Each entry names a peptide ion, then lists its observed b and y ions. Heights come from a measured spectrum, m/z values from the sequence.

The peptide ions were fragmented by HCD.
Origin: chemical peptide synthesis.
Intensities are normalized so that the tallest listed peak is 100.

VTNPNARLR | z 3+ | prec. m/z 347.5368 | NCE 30
175.12 | 14 = y1
201.12 | 6 = b2
258.17 | 1 = y4++
288.20 | 5 = y2
315.20 | 2 = y5++
363.72 | 71 = y6++
420.74 | 61 = y7++
444.30 | 1 = y3
471.27 | 100 = y8++
515.34 | 2 = y4
629.38 | 3 = y5
726.44 | 14 = y6

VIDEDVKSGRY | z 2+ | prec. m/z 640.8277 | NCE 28
213.16 | 25 = b2
328.19 | 13 = b3
355.20 | 3 = y6++
395.20 | 9 = y3
412.72 | 3 = y7++
457.23 | 4 = b4
477.24 | 19 = y8++
482.24 | 33 = y4
534.75 | 77 = y9++
550.29 | 8 = b10++
572.26 | 20 = b5
591.29 | 50 = y10++
610.33 | 41 = y5
671.32 | 6 = b6
709.40 | 27 = y6
824.43 | 28 = y7
886.45 | 4 = b8
953.47 | 19 = y8
1068.50 | 100 = y9
1181.58 | 5 = y10

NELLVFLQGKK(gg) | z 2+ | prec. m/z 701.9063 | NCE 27
244.09 | 47 = b2
261.16 | 13 = y1
357.18 | 81 = b3
389.25 | 5 = y2
446.27 | 32 = y3
467.28 | 1 = y7++
470.26 | 47 = b4
523.82 | 1 = y8++
569.33 | 23 = b5
574.33 | 22 = y4
580.36 | 6 = y9++
644.88 | 8 = y10++
687.41 | 34 = y5
716.40 | 10 = b6
829.48 | 5 = b7
834.48 | 100 = y6
933.55 | 79 = y7
957.54 | 3 = b8
1014.56 | 1 = b9
1046.64 | 47 = y8
1142.66 | 2 = b10
1159.72 | 18 = y9